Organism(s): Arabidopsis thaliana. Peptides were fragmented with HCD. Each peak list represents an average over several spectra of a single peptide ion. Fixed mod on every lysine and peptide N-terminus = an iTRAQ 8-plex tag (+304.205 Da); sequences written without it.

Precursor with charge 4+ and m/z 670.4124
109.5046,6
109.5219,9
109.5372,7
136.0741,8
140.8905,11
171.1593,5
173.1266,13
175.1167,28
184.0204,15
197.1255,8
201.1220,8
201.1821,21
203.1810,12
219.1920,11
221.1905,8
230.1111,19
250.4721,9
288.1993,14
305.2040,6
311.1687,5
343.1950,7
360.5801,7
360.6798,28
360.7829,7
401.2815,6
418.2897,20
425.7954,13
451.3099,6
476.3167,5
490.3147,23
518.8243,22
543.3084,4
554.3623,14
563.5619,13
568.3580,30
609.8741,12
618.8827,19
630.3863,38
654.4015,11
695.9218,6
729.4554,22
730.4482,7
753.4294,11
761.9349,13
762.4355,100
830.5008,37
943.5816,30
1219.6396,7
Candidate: LKEGVTATDLVLTVTQILR, probability 99%
Modifications: only the fixed ones
Share of listed intensity explained: 68%
Backbone bonds with an ion: 15 of 18
Protein: Aconitate hydratase 2, mitochondrial (ACO2, Q94A28)
Stretches of unproven order: T8-D9, L10-V11, T15-Q16
Assigned peaks: 175.1167 (y1); 288.1993 (y2); 401.2815 (y3); 630.3863 (y5); 729.4554 (y6); 830.5008 (y7); 943.5816 (y8); 418.2897 (b1); 425.7954 (b2²⁺); 490.3147 (b3²⁺); 518.8243 (b4²⁺); 568.3580 (b5²⁺); 618.8827 (b6²⁺); 654.4015 (b7²⁺); 762.4355 (b9²⁺); 609.8741 (b6-H2O²⁺); 695.9218 (b8-H2O²⁺); 753.4294 (b9-H2O²⁺); 173.1266 (internal-VT-CO); 201.1220 (internal-VT); 230.1111 (internal-TQ); 343.1950 (internal-TQI); 305.2040 (tag ion); 730.4482 (y6 13C)